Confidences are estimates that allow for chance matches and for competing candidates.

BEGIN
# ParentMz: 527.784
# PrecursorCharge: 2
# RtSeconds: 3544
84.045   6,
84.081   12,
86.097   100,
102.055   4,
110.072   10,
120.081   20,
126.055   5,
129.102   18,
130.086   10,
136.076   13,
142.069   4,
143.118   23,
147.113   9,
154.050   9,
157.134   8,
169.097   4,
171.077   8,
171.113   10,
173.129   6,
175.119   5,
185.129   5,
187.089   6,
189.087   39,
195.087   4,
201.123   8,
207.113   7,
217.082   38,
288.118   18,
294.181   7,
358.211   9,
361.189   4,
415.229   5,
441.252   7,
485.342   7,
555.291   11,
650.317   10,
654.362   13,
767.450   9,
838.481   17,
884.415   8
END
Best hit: SEALVNFFK
Match confidence: 0.99
Modified residues: none
Order not fixed by the main ion series: S1-E2
Peak identities:
  86.097 L/I immonium
  189.087 a2
  217.082 b2
  120.081 F immonium
  129.102 y1-H2O
  288.118 b3
  838.481 y7
  654.362 y5
  84.081 K-NH3 immonium
  555.291 y4
  130.086 y1-NH3
  147.113 y1
  767.450 y6
  157.134 internal AL-CO
  294.181 y2
  441.252 y3
  84.045 E-H2O immonium
  185.129 internal AL
  102.055 E immonium
  361.189 internal VNF

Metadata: Taxon: Maribacter sp. MAR_2009_72. Recorded for this sample: strain: MAR_2009_72 (DSM 29384); material: cells; medium: HaHa_100V with 0.3 g/L casamino acids; treatment: galactose; dose: 2 g/L; time: harvest at OD600 0.25. Digest: trypsin. Fragmentation was carried out by HCD, with Q Exactive HF as the instrument.